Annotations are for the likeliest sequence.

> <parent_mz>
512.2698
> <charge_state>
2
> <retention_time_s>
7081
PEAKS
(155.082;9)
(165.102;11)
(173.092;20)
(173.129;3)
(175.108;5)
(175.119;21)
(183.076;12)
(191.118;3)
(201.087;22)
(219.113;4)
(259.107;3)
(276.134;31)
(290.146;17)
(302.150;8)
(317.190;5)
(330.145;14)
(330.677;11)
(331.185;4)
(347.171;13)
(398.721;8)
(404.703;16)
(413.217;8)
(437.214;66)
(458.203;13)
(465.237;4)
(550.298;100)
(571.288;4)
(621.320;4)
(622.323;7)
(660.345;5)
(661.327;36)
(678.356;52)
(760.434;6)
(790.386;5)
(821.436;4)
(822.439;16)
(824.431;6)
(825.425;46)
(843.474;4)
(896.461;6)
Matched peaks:
m/z 175.119: y1 +R
m/z 621.320: y5
m/z 821.436: y7 +SI
m/z 175.108: a2
Likeliest peptide: TTSILC[+45.9877]LAR (0.45)
Measured neutral mass: 1022.525 Da

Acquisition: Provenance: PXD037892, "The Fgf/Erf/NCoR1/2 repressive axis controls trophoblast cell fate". The sample was sourced from Mus musculus. Sample details: strain: TSGFP trophoblast stem cell line; material: trophoblast stem cells; genotype: Tbl1x-3xFlag overexpression; treatment: PD0325901; dose: 3 µM; extract: anti-FLAG co-immunoprecipitation of nuclear extract, on-bead digest; method: Orbitrap Fusion Lumos. Digestion was done with trypsin. MS/MS fragmentation: HCD.